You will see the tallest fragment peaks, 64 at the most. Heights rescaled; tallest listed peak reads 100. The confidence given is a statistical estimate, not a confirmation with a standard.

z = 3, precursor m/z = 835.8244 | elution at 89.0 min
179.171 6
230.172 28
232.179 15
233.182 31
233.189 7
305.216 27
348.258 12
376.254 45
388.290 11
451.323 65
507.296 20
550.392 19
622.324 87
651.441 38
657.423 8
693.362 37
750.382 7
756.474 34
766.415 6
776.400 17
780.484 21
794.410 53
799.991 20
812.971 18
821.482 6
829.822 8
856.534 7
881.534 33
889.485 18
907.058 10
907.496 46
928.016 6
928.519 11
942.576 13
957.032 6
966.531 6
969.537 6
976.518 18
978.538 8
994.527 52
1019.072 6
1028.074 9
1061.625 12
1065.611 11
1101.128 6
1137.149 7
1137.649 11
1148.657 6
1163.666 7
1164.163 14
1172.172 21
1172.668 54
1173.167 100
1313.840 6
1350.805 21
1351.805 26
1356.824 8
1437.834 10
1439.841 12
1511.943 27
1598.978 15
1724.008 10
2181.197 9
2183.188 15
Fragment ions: {"tag ion": 305.216, "a(1)": 348.258, "b(1)": 376.254, "y(1)": 451.323, "b(2)": 507.296, "y(2)": 550.392, "b(3)": 622.324, "y(3)": 651.441, "y(6)^2+": 657.423, "b(4)": 693.362, "y(8)^2+": 756.474, "a(5)": 766.415, "b(5)-18": 776.400, "y(4)": 780.484, "b(5)": 794.410, "y(9)^2+": 799.991, "b(10)^2+": 812.971, "precursor-18^3+": 829.822, "y(10)^2+": 856.534, "y(5)": 881.534, "b(6)-18": 889.485, "y(11)^2+": 907.058, "b(6)": 907.496, "b(12)^2+": 928.016, "b(12)^2+ isotope": 928.519, "y(12)^2+": 942.576, "a(7)": 966.531, "b(13)-18^2+": 969.537, "b(7)-18": 976.518, "b(13)^2+": 978.538, "b(7)": 994.527, "b(14)-18^2+": 1019.072, "b(14)^2+": 1028.074, "y(14)^2+": 1065.611, "y(6)": 1313.840, "y(8)": 1511.943, "y(9)": 1598.978}
Peptide matches: {"(tmtpro)-AMDATLSPTK(tmtpro)TETVK(tmtpro)": "high"}
Modifications: a TMTpro tag on the N-terminus, a TMTpro tag on K10 and a TMTpro tag on K15; Molecular formula: C91[13C]21H192N20[15N]6O34S; Calculated mass: 2504.4342 Da; Precursor error: +6.9 ppm; Intensity explained: 65%; Bonds covered: 13 of 14; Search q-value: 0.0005; Protein's organism: Mus musculus; Residues whose order the peaks leave open: P8-T9

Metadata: The sample was prepared from Mus musculus. Experimental condition: run type: fraction series; material: hippocampus; fraction: 6. Peptides were generated by digestion with trypsin. Acquisition details: instrument Orbitrap Exploris 480, fragmentation HCD.